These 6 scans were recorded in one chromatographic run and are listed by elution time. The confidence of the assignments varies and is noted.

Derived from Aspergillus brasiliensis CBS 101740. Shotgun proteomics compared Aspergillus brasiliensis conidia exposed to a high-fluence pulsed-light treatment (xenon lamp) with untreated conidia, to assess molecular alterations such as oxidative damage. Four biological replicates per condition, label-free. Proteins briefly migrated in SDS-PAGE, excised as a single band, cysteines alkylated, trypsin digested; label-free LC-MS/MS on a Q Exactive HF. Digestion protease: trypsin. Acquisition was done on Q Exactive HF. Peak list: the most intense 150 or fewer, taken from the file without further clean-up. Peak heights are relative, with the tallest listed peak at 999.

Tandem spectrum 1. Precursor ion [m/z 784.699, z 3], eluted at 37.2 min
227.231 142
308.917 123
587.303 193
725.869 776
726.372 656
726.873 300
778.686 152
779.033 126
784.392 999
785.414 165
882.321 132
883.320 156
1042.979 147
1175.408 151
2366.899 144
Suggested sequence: QHGADEFDPGRFPPPDHFQR at M+2 (weak)
Assigned peaks: [(587.303, "y4"), (725.869, "y12++"), (726.372, "y12++ iso1"), (726.873, "y12++ iso2"), (882.321, "b8-H2O"), (883.320, "b8-NH3"), (1042.979, "y18++")]

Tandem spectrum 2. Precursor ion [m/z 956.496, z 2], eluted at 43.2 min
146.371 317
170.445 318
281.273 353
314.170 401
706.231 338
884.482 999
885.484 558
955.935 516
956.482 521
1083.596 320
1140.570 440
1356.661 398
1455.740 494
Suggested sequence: AEIAAVESGAQPQEGNVLK at M+1 (strong)
Assigned peaks: [(314.170, "b3"), (884.482, "y8"), (885.484, "y8 iso1"), (1356.661, "y13"), (1455.740, "y14")]

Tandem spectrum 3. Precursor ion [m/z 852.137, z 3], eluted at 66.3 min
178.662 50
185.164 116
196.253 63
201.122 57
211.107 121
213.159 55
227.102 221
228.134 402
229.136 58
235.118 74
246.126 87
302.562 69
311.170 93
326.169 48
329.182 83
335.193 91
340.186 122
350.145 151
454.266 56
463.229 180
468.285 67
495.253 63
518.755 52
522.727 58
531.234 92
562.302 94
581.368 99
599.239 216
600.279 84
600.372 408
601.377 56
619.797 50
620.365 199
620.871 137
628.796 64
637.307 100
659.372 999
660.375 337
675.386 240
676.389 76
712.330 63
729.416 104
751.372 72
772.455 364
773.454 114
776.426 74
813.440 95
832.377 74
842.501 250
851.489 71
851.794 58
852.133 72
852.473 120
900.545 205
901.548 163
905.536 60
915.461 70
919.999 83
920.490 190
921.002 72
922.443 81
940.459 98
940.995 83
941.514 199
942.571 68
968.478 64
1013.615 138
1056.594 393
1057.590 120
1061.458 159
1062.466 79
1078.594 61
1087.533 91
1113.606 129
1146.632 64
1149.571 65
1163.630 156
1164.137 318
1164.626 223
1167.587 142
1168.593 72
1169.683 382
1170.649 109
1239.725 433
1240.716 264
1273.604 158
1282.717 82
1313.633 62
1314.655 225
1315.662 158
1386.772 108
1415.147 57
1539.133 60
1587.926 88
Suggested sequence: VQTATTLHDSLFPEIKLPGGISTK at M+1 (strong)
Assigned peaks: [(211.107, "b2-NH3"), (228.134, "b2"), (229.136, "b2 iso1"), (311.170, "b3-H2O"), (329.182, "b3"), (335.193, "y3"), (340.186, "internal-PEI"), (518.755, "b10-H2O++"), (620.365, "y12++"), (620.871, "y12++ iso1"), (659.372, "y7"), (660.375, "y7 iso1"), (772.455, "y8"), (773.454, "y8 iso1"), (851.794, "parent+++"), (852.133, "parent+++ iso1"), (852.473, "parent+++ iso2"), (900.545, "y9"), (901.548, "y9 iso1"), (919.999, "y17++"), (1013.615, "y10"), (1149.571, "b11-H2O"), (1163.630, "y22++"), (1164.137, "y22++ iso1"), (1167.587, "b11"), (1168.593, "b11 iso1"), (1239.725, "y12"), (1314.655, "b12"), (1315.662, "b12 iso1"), (1386.772, "y13")]

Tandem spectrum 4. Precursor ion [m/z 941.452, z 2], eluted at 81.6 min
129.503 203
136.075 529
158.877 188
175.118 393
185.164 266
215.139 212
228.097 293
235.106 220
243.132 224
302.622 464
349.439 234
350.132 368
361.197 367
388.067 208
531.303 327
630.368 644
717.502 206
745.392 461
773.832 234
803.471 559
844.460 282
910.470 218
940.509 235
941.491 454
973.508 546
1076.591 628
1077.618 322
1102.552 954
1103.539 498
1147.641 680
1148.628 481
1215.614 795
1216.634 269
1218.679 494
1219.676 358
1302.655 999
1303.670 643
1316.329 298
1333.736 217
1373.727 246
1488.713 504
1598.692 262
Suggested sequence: ASSFDASLEEVDVGLWR at M+1 (very strong)
Assigned peaks: [(175.118, "y1"), (215.139, "internal-LE-CO"), (228.097, "b3-H2O"), (235.106, "internal-SF"), (243.132, "internal-LE"), (350.132, "internal-SFD"), (361.197, "y2"), (531.303, "y4"), (630.368, "y5"), (745.392, "y6"), (844.460, "y7"), (973.508, "y8"), (1102.552, "y9"), (1215.614, "y10"), (1302.655, "y11"), (1303.670, "y11 iso1"), (1373.727, "y12"), (1488.713, "y13")]

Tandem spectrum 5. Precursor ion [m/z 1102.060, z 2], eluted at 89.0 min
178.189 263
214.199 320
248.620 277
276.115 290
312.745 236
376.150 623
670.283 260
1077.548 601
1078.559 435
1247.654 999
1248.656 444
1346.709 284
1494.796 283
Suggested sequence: VSPYDFFVGIGDINSSFLPK at M+1 (weak)
Assigned peaks: [(376.150, "internal-PYD"), (670.283, "internal-PYDFF"), (1077.548, "y10"), (1078.559, "y10 iso1"), (1247.654, "y12"), (1248.656, "y12 iso1"), (1346.709, "y13")]

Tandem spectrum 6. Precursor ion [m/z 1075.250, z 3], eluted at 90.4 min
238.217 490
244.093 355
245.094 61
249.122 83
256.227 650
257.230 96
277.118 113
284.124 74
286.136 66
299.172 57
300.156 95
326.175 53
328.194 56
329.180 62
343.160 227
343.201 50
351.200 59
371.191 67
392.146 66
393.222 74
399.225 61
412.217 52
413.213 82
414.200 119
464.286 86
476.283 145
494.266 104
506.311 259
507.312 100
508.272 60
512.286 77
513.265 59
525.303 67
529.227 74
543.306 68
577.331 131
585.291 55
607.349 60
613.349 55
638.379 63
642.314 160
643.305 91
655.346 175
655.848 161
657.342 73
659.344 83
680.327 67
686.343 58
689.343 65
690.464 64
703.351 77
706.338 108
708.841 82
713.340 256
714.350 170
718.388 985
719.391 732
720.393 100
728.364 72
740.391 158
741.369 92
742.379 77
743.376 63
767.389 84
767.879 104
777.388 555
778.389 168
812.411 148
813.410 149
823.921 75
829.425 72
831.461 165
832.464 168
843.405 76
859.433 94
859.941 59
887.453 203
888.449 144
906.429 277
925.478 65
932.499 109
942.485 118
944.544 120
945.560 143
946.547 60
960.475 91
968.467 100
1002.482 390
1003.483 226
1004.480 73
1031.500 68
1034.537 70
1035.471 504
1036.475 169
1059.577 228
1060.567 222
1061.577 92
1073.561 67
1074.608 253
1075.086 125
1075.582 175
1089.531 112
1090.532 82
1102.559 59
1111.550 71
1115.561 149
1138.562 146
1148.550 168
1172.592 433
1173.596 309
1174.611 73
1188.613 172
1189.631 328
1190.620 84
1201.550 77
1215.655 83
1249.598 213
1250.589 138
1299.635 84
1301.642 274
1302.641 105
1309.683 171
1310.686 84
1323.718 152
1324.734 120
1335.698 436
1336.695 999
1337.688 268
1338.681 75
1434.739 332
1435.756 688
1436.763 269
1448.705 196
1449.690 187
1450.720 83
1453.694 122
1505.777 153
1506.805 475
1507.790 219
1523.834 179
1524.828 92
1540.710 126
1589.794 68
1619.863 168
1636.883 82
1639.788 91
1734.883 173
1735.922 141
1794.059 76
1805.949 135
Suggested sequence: IYISYTTWYALGTLASMQIPFVGFLPIR at M+2 (weak) or VQKTILNHENVIHQVM(ox)TYLLSVDARQR at M+2 (very weak)
The evidence is split between these peptides.
Assigned peaks, assuming the first: [(343.201, "y6-NH3++"), (741.369, "b6"), (742.379, "b6 iso1"), (743.376, "b6 iso2")]